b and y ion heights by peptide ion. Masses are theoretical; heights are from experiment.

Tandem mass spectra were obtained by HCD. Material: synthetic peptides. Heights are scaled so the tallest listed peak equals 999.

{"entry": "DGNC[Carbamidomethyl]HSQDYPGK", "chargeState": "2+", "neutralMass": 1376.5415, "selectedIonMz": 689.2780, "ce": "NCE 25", "ms2": {"147.113": [40, "y1"], "204.134": [40, "y2"], "287.099": [40, "b3"], "301.187": [999, "y3"], "464.250": [599, "y4"], "546.232": [50, "y9++"], "584.188": [130, "b5"], "603.254": [60, "y10++"], "631.765": [440, "y11++"], "794.368": [190, "y7"], "799.279": [60, "b7"], "914.306": [569, "b8"], "931.427": [150, "y8"], "1077.369": [709, "b9"], "1231.443": [60, "b11"]}}

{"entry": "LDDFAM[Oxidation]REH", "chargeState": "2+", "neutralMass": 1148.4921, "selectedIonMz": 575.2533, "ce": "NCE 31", "ms2": {"156.077": [999, "y1"], "229.118": [360, "b2"], "285.119": [30, "y2"], "330.150": [60, "y5++"], "344.145": [639, "b3"], "403.684": [370, "y6++"], "441.220": [180, "y3"], "461.198": [649, "y7++"], "491.214": [50, "b4"], "497.719": [20, "b8++"], "518.711": [579, "y8++"], "562.251": [40, "b5"], "588.256": [240, "y4"], "659.293": [490, "y5"], "806.361": [230, "y6"], "865.387": [30, "b7"], "921.388": [270, "y7"], "994.430": [160, "b8"], "1036.415": [180, "y8"]}}

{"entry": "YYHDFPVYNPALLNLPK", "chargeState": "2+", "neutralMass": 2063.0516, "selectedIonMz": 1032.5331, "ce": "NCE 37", "ms2": {"147.113": [180, "y1"], "244.166": [999, "y2"], "327.134": [20, "b2"], "357.250": [110, "y3"], "464.193": [519, "b3"], "471.293": [140, "y4"], "543.240": [30, "b8++"], "579.220": [689, "b4"], "584.377": [120, "y5"], "600.261": [110, "b9++"], "648.788": [30, "b10++"], "684.306": [40, "b11++"], "697.461": [70, "y6"], "726.288": [340, "b5"], "768.498": [20, "y7"], "797.390": [10, "b13++"], "823.341": [50, "b6"], "865.551": [160, "y8"], "922.409": [150, "b7"], "979.594": [40, "y9"], "1085.473": [80, "b8"], "1142.657": [30, "y10"], "1199.516": [180, "b9"], "1338.778": [70, "y12"], "1367.605": [50, "b11"], "1480.690": [20, "b12"], "1485.846": [20, "y13"]}}

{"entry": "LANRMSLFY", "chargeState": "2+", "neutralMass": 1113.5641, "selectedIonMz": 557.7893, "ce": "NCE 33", "ms2": {"182.081": [649, "y1"], "185.128": [40, "b2"], "329.150": [280, "y2"], "337.176": [30, "b6++"], "393.718": [20, "b7++"], "455.272": [50, "b4"], "586.313": [30, "b5"], "673.345": [320, "b6"], "786.429": [999, "b7"], "930.450": [170, "y7"], "933.497": [539, "b8"], "1001.487": [100, "y8"]}}

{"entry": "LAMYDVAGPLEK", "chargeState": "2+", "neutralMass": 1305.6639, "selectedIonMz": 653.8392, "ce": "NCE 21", "ms2": {"147.113": [91, "y1"], "185.128": [666, "b2"], "276.155": [76, "y2"], "316.169": [484, "b3"], "479.232": [182, "b4"], "486.292": [227, "y4"], "496.258": [30, "y9++"], "543.314": [802, "y5"], "561.779": [999, "y10++"], "594.259": [197, "b5"], "597.297": [106, "y11++"], "614.351": [741, "y6"], "693.328": [272, "b6"], "713.419": [333, "y7"], "764.365": [242, "b7"], "821.386": [76, "b8"], "828.446": [787, "y8"], "991.509": [969, "y9"], "1122.550": [696, "y10"], "1160.566": [76, "b11"], "1193.587": [151, "y11"]}}

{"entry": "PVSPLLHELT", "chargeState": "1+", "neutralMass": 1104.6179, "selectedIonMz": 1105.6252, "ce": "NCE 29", "ms2": {"197.128": [30, "b2"], "284.160": [160, "b3"], "381.213": [40, "b4"], "494.297": [280, "b5"], "499.251": [769, "y4"], "607.381": [460, "b6"], "612.335": [210, "y5"], "725.419": [20, "y6"], "744.440": [699, "b7"], "822.472": [569, "y7"], "873.483": [999, "b8"], "909.504": [280, "y8"], "986.567": [799, "b9"], "1008.572": [20, "y9"]}}

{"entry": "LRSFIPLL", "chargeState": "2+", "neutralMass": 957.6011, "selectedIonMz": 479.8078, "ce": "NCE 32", "ms2": {"132.102": [130, "y1"], "245.186": [50, "y2"], "342.239": [120, "y3"], "357.719": [70, "b6++"], "504.293": [180, "b4"], "617.377": [999, "b5"], "714.430": [20, "b6"], "827.514": [190, "b7"]}}

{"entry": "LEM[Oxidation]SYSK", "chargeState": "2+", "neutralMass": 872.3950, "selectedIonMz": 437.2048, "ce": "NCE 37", "ms2": {"147.113": [450, "y1"], "234.145": [999, "y2"], "243.134": [320, "b2"], "397.208": [450, "y3"], "484.240": [539, "y4"], "631.276": [270, "y5"], "760.318": [200, "y6"]}}

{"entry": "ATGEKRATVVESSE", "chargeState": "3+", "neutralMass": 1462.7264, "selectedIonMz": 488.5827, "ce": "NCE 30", "ms2": {"148.060": [999, "y1"], "173.092": [180, "b2"], "235.092": [380, "y2"], "322.124": [40, "y3"], "408.222": [40, "b8++"], "457.756": [240, "b9++"], "489.249": [120, "y9++"], "507.291": [340, "b10++"], "571.812": [380, "b11++"], "615.328": [300, "b12++"], "658.844": [90, "b13++"], "815.437": [30, "b8"], "914.505": [60, "b9"], "1013.574": [40, "b10"]}}

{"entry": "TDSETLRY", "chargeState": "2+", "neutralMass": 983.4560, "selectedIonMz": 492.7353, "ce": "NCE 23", "ms2": {"182.081": [80, "y1"], "217.082": [609, "b2"], "304.114": [80, "b3"], "338.182": [60, "y2"], "384.698": [50, "y6++"], "402.198": [60, "b7++"], "433.157": [40, "b4"], "442.211": [20, "y7++"], "451.266": [90, "y3"], "534.204": [10, "b5"], "552.314": [290, "y4"], "681.357": [170, "y5"], "768.389": [999, "y6"], "803.389": [60, "b7"], "883.416": [140, "y7"]}}

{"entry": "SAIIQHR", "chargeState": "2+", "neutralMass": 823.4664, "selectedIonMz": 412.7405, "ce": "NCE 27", "ms2": {"159.076": [250, "b2"], "175.119": [180, "y1"], "272.160": [320, "b3"], "277.164": [130, "y4++"], "312.178": [150, "y2"], "333.706": [490, "y5++"], "369.224": [190, "y6++"], "440.236": [549, "y3"], "553.320": [999, "y4"], "666.405": [430, "y5"]}}